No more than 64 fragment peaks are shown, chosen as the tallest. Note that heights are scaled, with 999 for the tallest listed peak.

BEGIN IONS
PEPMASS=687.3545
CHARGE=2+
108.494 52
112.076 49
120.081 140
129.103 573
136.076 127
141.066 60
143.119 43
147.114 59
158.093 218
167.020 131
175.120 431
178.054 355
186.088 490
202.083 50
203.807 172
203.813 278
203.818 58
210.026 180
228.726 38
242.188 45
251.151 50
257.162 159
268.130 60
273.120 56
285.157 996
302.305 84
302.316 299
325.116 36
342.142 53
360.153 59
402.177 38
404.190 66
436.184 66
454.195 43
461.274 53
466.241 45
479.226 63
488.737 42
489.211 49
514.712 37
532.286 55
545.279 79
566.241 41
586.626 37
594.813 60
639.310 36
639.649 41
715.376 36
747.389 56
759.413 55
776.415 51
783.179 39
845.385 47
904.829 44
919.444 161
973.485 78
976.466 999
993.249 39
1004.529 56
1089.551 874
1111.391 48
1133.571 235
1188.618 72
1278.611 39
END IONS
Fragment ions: 158.093 (a2), 175.120 (y1), 186.088 (b2), 242.188 (int(LK)), 257.162 (a3), 268.130 (b3-NH3), 273.120 (y2-NH3), 285.157 (b3), 404.190 (y3), 488.737 (y8(2+)), 532.286 (y4), 545.279 (y9(2+)), 594.813 (y10(2+)), 759.413 (y6), 919.444 (y7), 976.466 (y8), 1089.551 (y9), 1188.618 (y10)
ID: NAVIGC[+57.0215]NLKNDR
Match confidence: very high, 99%
Elemental formula: C55H96N20O19S | Theoretical neutral mass: 1372.6881 Da | Precursor mass error: +4.6 ppm | Explained intensity: 54% | Backbone bonds with an ion: 8 of 11 | Neutral mass: 1372.694 Da | Residues whose order the peaks leave open: N1-A2, N7-L8, N10-D11

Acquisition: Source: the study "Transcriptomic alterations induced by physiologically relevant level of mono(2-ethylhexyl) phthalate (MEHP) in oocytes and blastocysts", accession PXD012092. The analysed material came from Bos taurus. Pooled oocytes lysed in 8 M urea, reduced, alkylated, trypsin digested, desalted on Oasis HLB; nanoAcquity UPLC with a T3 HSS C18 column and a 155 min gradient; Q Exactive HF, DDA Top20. The enzyme used for digestion was trypsin.